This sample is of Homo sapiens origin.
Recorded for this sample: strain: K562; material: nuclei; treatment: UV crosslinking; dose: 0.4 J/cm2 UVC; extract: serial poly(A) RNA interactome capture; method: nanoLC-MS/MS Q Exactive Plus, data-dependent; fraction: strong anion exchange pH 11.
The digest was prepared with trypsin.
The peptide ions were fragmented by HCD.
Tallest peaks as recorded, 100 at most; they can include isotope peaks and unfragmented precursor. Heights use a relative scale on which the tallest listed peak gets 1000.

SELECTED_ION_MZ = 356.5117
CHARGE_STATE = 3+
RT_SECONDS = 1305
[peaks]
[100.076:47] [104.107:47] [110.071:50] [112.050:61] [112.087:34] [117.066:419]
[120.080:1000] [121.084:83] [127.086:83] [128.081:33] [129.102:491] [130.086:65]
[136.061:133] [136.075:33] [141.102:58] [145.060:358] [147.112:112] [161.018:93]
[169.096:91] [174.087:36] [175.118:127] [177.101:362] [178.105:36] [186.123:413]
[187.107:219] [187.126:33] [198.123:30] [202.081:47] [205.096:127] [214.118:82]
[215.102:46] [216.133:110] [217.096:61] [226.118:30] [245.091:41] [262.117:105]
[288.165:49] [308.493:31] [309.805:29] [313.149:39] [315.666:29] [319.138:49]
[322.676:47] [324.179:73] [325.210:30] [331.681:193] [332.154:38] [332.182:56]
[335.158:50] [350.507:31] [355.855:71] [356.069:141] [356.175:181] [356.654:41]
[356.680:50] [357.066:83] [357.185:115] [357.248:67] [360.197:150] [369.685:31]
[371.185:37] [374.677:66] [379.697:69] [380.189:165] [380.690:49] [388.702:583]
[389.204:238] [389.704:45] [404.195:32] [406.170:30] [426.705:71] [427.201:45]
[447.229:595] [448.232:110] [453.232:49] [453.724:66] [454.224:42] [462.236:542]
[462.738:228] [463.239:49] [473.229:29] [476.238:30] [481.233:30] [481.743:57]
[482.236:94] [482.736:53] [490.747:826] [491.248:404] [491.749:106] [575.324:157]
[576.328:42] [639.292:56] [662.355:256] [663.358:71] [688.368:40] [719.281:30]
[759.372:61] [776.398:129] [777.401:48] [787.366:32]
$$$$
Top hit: SGFNSKSGQR - 0.99
Elemental formula: C43H70N16O16
Calculated mass: 1066.5156 Da
Mass error: -2.2 ppm
Share of listed intensity explained: 69%
Bond coverage: 8 of 9
Organism: Homo sapiens
Precursor neutral mass: 1066.513 Da
Identified fragments: 112.087: imm. R-NH3, 117.066: a2, 120.080: imm. F, 121.084: imm. F+i, 145.060: b2, 174.087: internal-NS-CO, 175.118: y1, 177.101: internal-GF-CO, 178.105: internal-GF-CO+i, 198.123: internal-SK-H2O, 202.081: internal-NS, 205.096: internal-GF, 216.133: internal-SK, 262.117: internal-FN, 288.165: y5(2+), 308.493: y8(3+), 319.138: internal-GFN, 322.676: y6-H2O(2+), 331.681: y6(2+), 332.182: y6(2+)+i, 350.507: precursor-H2O(3+), 360.197: y3, 379.697: y7-H2O(2+), 380.189: y7-NH3(2+), 380.690: y7-NH3(2+)+i, 388.702: y7(2+), 389.204: y7(2+)+i, 389.704: y7(2+)+2i, 406.170: b4, 447.229: y4, 448.232: y4+i, 453.232: y8-H2O(2+), 453.724: y8-NH3(2+), 454.224: y8-NH3(2+)+i, 462.236: y8(2+), 462.738: y8(2+)+i, 463.239: y8(2+)+2i, 481.743: y9-H2O(2+), 482.236: y9-NH3(2+), 482.736: y9-NH3(2+)+i, 490.747: y9(2+), 491.248: y9(2+)+i, 491.749: y9(2+)+2i, 575.324: y5, 576.328: y5+i, 662.355: y6, 663.358: y6+i, 759.372: y7-NH3, 776.398: y7, 777.401: y7+i